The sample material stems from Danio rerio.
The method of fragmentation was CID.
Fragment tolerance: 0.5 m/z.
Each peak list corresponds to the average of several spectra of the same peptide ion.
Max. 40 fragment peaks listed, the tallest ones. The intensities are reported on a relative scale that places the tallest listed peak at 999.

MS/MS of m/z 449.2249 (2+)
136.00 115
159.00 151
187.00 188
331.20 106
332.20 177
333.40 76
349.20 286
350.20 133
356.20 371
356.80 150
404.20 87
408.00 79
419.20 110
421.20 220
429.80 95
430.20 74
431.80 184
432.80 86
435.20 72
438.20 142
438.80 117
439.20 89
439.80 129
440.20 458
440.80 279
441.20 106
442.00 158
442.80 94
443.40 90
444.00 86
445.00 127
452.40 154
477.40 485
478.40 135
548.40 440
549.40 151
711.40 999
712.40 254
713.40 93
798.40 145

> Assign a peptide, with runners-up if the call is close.
VSYAQSSR, 0.99

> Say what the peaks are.
711.40 = y6; 477.40 = y4; 440.20 = prec-H2O++; 548.40 = y5; 356.20 = y6++; 349.20 = y3; 712.40 = y6 isotope; 421.20 = b4; 187.00 = b2; 332.20 = b3-H2O or y3-NH3; 549.40 = y5 isotope; 798.40 = y7; 478.40 = y4 isotope; 350.20 = b3; 136.00 = imm(Y); 331.20 = y3-H2O

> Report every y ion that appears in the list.
y3, y4, y5, y6 and y7.